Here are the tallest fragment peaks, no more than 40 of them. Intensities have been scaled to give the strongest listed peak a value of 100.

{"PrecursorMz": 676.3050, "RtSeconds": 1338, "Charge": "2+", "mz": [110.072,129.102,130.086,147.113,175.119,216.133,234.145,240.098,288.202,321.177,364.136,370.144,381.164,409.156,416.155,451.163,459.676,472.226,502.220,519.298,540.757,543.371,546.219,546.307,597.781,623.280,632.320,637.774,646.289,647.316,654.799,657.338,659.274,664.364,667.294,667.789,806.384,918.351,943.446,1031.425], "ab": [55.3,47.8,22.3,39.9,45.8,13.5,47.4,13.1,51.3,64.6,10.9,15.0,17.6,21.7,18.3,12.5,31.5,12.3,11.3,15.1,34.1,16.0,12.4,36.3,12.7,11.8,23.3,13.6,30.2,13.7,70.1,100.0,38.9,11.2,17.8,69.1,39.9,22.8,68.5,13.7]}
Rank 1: [Carbamyl]-NNHHEENISSK
Match confidence: very strong, 99%
Molecular formula: C53H82N20O22; Theoretical neutral mass: 1350.5913 Da; Bonds covered: 8 of 10; Observed mass: 1350.595 Da; Stretches of unproven order: E5-N7
Annotation: 147.113 = y1; 234.145 = y2; 321.177 = y3; 806.384 = y7; 943.446 = y8; 472.226 = y8²⁺; 540.757 = y9²⁺; 597.781 = y10²⁺; 409.156 = b3; 546.219 = b4; 918.351 = b7; 459.676 = b7²⁺; 1031.425 = b8; 129.102 = y1-H2O; 130.086 = y1-NH3; 216.133 = y2-H2O; 451.163 = b7-NH3²⁺; 381.164 = a3; 667.294 = p-H2O²⁺; 667.789 = p-NH3²⁺; 110.072 = Imm-H

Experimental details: Organism of origin: Homo sapiens. Conditions of this sample: material: cell line; strain: SNU119. The sample was digested using trypsin. The peptide ions were fragmented by HCD.